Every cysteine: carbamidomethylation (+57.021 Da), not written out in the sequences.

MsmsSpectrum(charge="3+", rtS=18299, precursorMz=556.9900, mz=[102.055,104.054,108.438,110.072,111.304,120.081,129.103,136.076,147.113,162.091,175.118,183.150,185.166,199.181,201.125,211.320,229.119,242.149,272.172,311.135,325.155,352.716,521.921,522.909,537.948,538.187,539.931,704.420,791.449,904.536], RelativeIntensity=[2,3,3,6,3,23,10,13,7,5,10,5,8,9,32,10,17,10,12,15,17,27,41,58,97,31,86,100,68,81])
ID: DLLFYLLSPHVVPR
Confidence: 90%
PTMs: none; Calculated monoisotopic mass: 1667.9399 Da; Explained intensity: 48%; Backbone bonds with an ion: 6 of 13; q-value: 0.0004; Precursor neutral mass: 1667.948 Da
Ion assignments:
110.07 imm. H
120.08 imm. F
136.08 imm. Y
175.12 y1
201.13 a2
229.12 b2
272.17 y2
352.72 y6²⁺
704.42 y6
791.45 y7
904.54 y8

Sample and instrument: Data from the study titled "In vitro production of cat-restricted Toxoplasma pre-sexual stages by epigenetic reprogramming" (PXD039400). Species in the dataset: Homo sapiens and Toxoplasma gondii RH. Sample details: strain: RH AP2XII-1 mAID / AP2XI-2 mAID; material: infected human foreskin fibroblast cells; genotype: AP2XII-1 and AP2XI-2 conditional double knockdown (auxin-inducible degron); treatment: indole-3-acetic acid (AP2 depletion); time: 48 h; medium: DMEM with 10% fetal bovine serum. The peptides result from digestion with trypsin. Note that the instrument was Q Exactive HF.